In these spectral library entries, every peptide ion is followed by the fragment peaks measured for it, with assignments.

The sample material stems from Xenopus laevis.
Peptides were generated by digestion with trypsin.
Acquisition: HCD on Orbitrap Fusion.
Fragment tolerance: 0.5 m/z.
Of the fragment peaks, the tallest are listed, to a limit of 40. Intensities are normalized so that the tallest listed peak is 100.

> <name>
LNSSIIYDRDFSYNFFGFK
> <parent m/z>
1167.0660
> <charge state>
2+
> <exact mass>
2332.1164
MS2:
129.1(56) = y1-H2O+
138.0(30)
147.1(31) = y1+
204.0(31)
228.2(39) = b2+
294.1(44) = y2+
351.2(91) = y3+
352.2(53)
384.1(43) = b4-H2O+
498.2(73) = y4+
612.1(33)
646.0(43)
830.1(33)
854.8(31)
865.0(31)
873.2(31)
916.4(30)
970.4(38)
1010.5(39)
1053.7(44) = y17++
1075.7(30)
1115.9(58)
1156.6(38) = y9+
1158.6(100)
1174.3(61)
1215.6(57)
1239.1(31)
1241.9(31)
1243.7(38)
1287.9(32)
1296.7(38)
1304.0(38)
1320.6(44)
1321.2(55)
1397.8(36)
1411.8(44) = b12+
1412.5(29)
1427.4(36) = y11+
1428.4(51)
1574.8(33) = b13+
Est. probability: 0.99

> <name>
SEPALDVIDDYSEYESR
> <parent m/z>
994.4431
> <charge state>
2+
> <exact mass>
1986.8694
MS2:
129.1(45)
136.0(38) = immonium Y
141.1(29)
169.1(42)
199.0(20) = b2-H2O+
217.1(21) = b2+
262.1(22) = y2+
282.1(31)
341.1(19)
385.2(23) = b4+
397.1(100)
398.1(23)
468.2(22)
496.2(50)
554.1(20) = y4+
595.2(25) = b6-H2O+
696.0(28)
714.3(22)
741.0(22)
770.1(29) = y6+
886.4(66) = y15++
933.4(56) = y7+
968.6(24)
977.1(30)
991.4(23)
1048.3(36) = y8+
1050.7(23)
1114.5(21)
1163.3(75) = y9+
1164.5(48) = y9+ 13C
1165.6(34)
1276.5(77) = y10+
1277.4(76) = y10+ 13C
1278.4(39)
1375.6(26) = y11+
1376.7(40)
1377.6(23)
1490.5(32) = y12+
1491.6(53)
1604.7(24)
Est. probability: 0.99

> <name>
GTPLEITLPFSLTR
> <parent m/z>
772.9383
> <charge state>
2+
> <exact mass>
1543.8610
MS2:
129.1(37)
130.1(15)
136.1(38)
147.1(15)
175.1(20) = y1+
183.2(46)
211.1(33)
227.1(15)
238.1(13) = b3-H2O+
243.2(19)
244.1(14)
276.2(12) = y2+
340.1(56)
341.1(29)
453.3(19)
498.2(18) = b5+
540.4(12)
593.2(26) = b6-H2O+
667.2(12)
694.2(19) = y12++ or b7-H2O+
720.3(94) = y6+
721.3(35) = y6+ 13C
764.2(15)
789.5(13)
829.5(13)
831.3(12)
833.5(35) = y7+
857.4(13)
866.0(14)
868.0(13)
934.4(100) = y8+
935.3(49) = y8+ 13C
967.4(15)
989.2(22)
1047.5(62) = y9+
1048.6(48) = y9+ 13C
1049.8(14)
1176.5(71) = y10+
1177.6(39) = y10+ 13C
1290.7(15)
Est. probability: 0.99

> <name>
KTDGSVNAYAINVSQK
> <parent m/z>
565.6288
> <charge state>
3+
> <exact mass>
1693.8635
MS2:
129.0(31) = y1-H2O+
130.1(15)
136.1(100) = immonium Y
173.0(38) = b3++
175.1(17)
187.2(17)
201.2(16)
207.1(9)
217.0(10)
235.2(9)
275.2(9) = y2+
299.1(11)
313.1(10)
331.0(10)
351.4(10)
362.2(25) = y3+
387.2(9) = b8++
454.7(8)
456.1(10)
461.3(19) = y4+
462.5(8)
489.3(31) = b5+
570.1(13)
575.2(28) = y5+
576.3(11) = y5+ 13C
588.4(11) = b6+
633.3(10)
658.8(9) = b13-NH3++ or b13-H2O++
661.2(13)
688.4(31) = y6+
689.3(9) = y6+ 13C
701.3(17)
702.3(30) = b7+
759.4(39) = y7+
760.4(17) = y7+ 13C
773.3(35) = b8+
774.2(15) = b8+ 13C
922.5(9) = y8+
936.6(8) = b9+
1007.5(8) = b10+
Est. probability: 0.99